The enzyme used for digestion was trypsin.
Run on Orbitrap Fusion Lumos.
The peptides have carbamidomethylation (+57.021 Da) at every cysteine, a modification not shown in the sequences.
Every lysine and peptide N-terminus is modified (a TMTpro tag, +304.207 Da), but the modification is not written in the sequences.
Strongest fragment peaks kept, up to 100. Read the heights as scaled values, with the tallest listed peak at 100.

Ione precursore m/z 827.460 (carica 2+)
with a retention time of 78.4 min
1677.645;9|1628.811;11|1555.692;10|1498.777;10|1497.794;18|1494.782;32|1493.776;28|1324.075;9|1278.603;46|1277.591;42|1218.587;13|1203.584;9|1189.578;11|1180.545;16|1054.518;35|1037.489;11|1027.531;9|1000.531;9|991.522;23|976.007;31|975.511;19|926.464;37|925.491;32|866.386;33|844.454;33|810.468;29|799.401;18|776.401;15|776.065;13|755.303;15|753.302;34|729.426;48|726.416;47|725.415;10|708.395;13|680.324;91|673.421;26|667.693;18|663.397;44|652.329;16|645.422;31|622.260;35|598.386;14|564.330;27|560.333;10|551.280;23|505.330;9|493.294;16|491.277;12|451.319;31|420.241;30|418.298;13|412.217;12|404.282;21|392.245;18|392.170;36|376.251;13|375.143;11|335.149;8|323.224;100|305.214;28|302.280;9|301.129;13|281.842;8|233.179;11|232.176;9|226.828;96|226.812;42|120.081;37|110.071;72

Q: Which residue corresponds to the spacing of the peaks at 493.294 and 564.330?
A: The peaks are 71.036 apart, matching alanine (A) with residue mass 71.037.

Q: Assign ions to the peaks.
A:
ion	m/z
y1 +K	451.319
y2 +F	598.386
y3 +M	729.426
y4 +N[+0.9840]	844.454
y5 +F	991.522
b1 +S	392.245
b2 +T	493.294
b3 +A	564.330
b4 +V	663.397
b5 +F	810.468
b6 +N[+0.9840]	925.491
imm. F	120.081
cleaved tag	305.214

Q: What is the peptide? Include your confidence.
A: {"STAVFN[+0.9840]MFK": 0.99}